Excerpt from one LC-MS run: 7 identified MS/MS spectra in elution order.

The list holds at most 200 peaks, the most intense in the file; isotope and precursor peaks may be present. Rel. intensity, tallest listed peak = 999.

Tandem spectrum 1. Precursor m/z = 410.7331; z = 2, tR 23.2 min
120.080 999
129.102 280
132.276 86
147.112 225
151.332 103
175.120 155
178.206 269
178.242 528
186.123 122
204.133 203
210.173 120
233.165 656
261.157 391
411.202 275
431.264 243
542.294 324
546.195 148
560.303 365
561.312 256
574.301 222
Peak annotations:
y1 147.112
y2 204.133
y5 431.264
b2 261.157
b5 560.303
y1-18 129.102
y2-18 186.123
b5-18 542.294
a2 233.165
immonium F 120.080
Candidate: FIEGLGGK, 99%

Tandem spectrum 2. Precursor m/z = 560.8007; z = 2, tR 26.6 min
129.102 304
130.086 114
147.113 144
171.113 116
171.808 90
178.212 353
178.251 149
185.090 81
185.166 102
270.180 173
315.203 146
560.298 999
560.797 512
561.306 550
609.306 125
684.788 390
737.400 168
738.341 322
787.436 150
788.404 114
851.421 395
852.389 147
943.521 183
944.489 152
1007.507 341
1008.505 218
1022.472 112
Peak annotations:
y1 147.113
y6 738.341
y7 851.421
y9 1007.507
b2 171.113
b3 270.180
y1-18 129.102
y1-17 130.086
p^2 560.797
y9 isotope 1008.505
Candidate: IGVIESM(+15.99)LDK, 99%

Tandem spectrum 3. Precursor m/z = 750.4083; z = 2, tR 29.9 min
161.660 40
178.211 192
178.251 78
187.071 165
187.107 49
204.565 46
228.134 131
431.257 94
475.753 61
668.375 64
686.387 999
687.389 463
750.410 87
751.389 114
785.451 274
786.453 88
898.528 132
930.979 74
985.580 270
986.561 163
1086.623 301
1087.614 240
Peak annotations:
y5 431.257
y8 686.387
y9 785.451
y10 898.528
y11 985.580
y12 1086.623
y8-18 668.375
p^2 750.410
int. GGL 228.134
y8 isotope 687.389
y9 isotope 786.453
Candidate: GDIQTSLVPSAGGGLK, 90%

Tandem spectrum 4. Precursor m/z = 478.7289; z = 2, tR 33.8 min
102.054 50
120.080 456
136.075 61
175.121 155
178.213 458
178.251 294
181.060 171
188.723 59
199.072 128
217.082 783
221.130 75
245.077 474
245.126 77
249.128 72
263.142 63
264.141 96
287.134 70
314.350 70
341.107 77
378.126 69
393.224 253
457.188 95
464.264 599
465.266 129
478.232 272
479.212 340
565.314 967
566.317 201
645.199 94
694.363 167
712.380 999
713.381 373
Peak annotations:
y1 175.121
y3 393.224
y4 464.264
y5 565.314
y6 712.380
b2 245.077
y6-18 694.363
a2 217.082
immonium E 102.054
immonium F 120.080
y4 isotope 465.266
y5 isotope 566.317
y6 isotope 713.381
Candidate: DEFTAAFR, 99%

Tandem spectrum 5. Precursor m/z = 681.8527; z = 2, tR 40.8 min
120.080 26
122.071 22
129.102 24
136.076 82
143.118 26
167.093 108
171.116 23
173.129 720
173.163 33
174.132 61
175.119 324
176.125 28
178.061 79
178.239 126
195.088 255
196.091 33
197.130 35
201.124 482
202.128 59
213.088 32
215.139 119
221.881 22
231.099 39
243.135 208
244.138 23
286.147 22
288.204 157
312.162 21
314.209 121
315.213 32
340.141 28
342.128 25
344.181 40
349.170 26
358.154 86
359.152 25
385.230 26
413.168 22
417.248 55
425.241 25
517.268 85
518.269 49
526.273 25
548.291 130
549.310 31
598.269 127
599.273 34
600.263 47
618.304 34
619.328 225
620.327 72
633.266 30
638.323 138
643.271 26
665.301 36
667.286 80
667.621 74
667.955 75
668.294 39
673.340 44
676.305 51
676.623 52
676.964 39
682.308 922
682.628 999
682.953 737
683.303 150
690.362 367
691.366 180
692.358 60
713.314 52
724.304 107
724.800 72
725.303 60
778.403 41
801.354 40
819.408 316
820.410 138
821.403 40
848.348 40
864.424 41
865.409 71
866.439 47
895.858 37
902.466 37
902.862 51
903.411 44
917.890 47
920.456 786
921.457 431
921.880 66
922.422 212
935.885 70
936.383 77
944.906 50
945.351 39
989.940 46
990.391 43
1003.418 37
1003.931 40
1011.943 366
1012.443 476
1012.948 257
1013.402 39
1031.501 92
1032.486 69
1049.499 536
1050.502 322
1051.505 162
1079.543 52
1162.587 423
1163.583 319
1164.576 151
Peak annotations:
y1 175.119
y2 288.204
y3 417.248
y4 548.291
y5 619.328
y6 690.362
y7 819.408
y8 920.456
y9 1049.499
y10 1162.587
b2 201.124
b3 314.209
b6 673.340
b4-18 425.241
a2 173.129
int. ET-18 213.088
int. LE-28 215.139
int. ET 231.099
int. LE 243.135
int. LET 344.181
a2 isotope 174.132
y1 isotope 176.125
b2 isotope 202.128
int. LE isotope 244.138
b3 isotope 315.213
y5 isotope 620.327
y6 isotope 691.366
y7 isotope 820.410
y8 isotope 921.457
y9 isotope 1050.502
y9 2nd isotope 1051.505
y10 isotope 1163.583
y10 2nd isotope 1164.576
Candidate: SILETEAAMEIR, 99%

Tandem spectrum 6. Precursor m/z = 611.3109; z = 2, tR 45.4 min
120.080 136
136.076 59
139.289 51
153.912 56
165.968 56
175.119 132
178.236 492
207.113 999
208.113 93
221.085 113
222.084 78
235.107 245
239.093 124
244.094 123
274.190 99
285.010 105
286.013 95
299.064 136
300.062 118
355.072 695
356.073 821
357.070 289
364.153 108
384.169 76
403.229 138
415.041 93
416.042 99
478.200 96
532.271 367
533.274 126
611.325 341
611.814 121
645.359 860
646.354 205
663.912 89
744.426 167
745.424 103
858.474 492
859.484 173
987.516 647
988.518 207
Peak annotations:
y1 175.119
y2 274.190
y3 403.229
y4 532.271
y5 645.359
y6 744.426
y7 858.474
y8 987.516
b2 235.107
b3 364.153
b4 478.200
a2 207.113
int. EN 244.094
immonium F 120.080
y4 isotope 533.274
y6 isotope 745.424
y7 isotope 859.484
y8 isotope 988.518
Candidate: SFENVLEEVR, 99%

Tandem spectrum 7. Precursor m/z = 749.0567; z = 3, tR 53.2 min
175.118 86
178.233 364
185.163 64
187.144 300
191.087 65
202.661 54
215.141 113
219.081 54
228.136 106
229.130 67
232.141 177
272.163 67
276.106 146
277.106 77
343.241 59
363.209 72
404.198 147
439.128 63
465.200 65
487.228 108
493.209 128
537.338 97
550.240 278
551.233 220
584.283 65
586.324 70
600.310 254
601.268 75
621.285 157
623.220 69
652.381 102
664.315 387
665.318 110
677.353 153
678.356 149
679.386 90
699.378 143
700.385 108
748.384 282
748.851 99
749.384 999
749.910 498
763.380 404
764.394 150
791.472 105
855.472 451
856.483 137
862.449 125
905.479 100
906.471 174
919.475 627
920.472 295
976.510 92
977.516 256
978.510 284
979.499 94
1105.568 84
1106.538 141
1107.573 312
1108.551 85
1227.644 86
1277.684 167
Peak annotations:
y1 175.118
y2 232.141
y4 404.198
y5 551.233
y6 664.315
y7 763.380
y8 862.449
y9 919.475
b2 215.141
b3 272.163
b12 1227.644
y5-64 487.228
y9-64 855.472
y19-18^2 978.510
b6-18 537.338
b7-17 652.381
a2 187.144
int. GVA 228.136
y6 isotope 665.318
y9-64 isotope 856.483
y9 isotope 920.472
Candidate: TIGVALNLESDNVGVVLM(+15.99)GDGR, 90%

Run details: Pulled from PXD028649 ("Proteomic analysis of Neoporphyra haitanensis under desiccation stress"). Material from Pyropia haitanensis was analysed. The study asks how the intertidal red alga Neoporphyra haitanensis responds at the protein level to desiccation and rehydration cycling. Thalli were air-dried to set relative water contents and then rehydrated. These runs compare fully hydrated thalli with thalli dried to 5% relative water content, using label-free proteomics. Experimental condition: material: thalli; treatment: hydrated (control). The protease used was trypsin. Acquisition: HCD on Orbitrap Fusion Lumos.